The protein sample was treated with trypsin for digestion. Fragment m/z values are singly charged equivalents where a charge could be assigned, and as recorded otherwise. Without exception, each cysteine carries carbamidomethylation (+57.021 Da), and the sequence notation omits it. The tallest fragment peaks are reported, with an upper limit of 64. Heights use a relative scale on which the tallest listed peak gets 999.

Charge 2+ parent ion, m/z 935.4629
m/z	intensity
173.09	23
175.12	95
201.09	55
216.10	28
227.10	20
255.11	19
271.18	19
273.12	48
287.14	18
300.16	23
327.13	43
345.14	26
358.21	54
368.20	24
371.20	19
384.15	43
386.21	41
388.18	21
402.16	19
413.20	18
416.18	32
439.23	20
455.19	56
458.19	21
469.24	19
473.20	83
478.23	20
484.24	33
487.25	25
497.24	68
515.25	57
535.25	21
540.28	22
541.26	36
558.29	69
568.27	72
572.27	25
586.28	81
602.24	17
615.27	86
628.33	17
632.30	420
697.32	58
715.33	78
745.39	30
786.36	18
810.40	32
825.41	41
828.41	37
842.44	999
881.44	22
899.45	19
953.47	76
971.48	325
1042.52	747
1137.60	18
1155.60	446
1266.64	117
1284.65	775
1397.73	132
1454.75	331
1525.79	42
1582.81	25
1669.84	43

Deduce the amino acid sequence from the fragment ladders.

For the precursor at m/z 935.4629 in charge state 2+, the neutral mass is 1868.911 Da.

Here is the y series, read from the C-terminus and starting from water plus a proton (19.018):
y1 175.12: +156.10 = R
y(n) 478.23: +303.11 = an open gap
y(n) 535.25: +57.02 = G
y(n) 632.30: +97.05 = P
y(n) 745.39: +113.09 = L/I
y(n) 842.44: +97.05 = P
y(n) 971.48: +129.04 = E
y(n) 1042.52: +71.04 = A
y(n) 1155.60: +113.08 = L/I
y(n) 1284.65: +129.05 = E
y(n) 1397.73: +113.08 = L/I
y(n) 1454.75: +57.02 = G
y(n) 1525.79: +71.04 = A
y(n) 1582.81: +57.02 = G
y(n) 1669.84: +87.03 = S
Subtracting the last y ion from MH+: 200.08 = a gap, perhaps A + E

For the b series, read from the N-terminus and start from a proton (1.007):
b2 201.09: +200.08 = a gap, perhaps A + E
b4 345.14: +144.05 = a gap, perhaps G + S
b5 416.18: +71.04 = A
b6 473.20: +57.02 = G
b7 586.28: +113.08 = L/I
b8 715.33: +129.05 = E
b9 828.41: +113.08 = L/I
b10 899.45: +71.04 = A

The steps fix (200.08 Da)SGAGLELAEPLPG(303.11 Da)R, where a mass stands for residues that they leave open. Each L may be isoleucine.

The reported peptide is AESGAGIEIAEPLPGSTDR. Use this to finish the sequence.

- AE: calculated 200.080, observed 200.08
- STD: calculated 303.107, observed 303.11
Peptide mass: 1868.912 Da (calculated).

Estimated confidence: near certain
Fragment ions: y8 (842.44), y12 (1284.65), y10 (1042.52), y11 (1155.60), y6 (632.30), y14 (1454.75), y9 (971.48), y13 (1397.73), y12-H2O (1266.64), y1 (175.12), y6-NH3 (615.27), b6 (473.20), b7 (586.28), b8 (715.33), y9-H2O (953.47), b7-H2O (568.27), a7 (558.29), b8-H2O (697.32), b6-H2O (455.19), b2 (201.09), y2-NH3 (273.12), b4-H2O (327.13), y17 (1669.84), y15 (1525.79), y8-NH3 (825.41), b9 (828.41), b5 (416.18), b9-H2O (810.40), y7 (745.39), int. SGA (216.10), b4 (345.14), y16 (1582.81), a2 (173.09), int. GIE (300.16), b10-H2O (881.44), a5 (388.18), int. PGSTD (458.19), y5 (535.25), int. EP (227.10), y4 (478.23), b10 (899.45), y11-H2O (1137.60)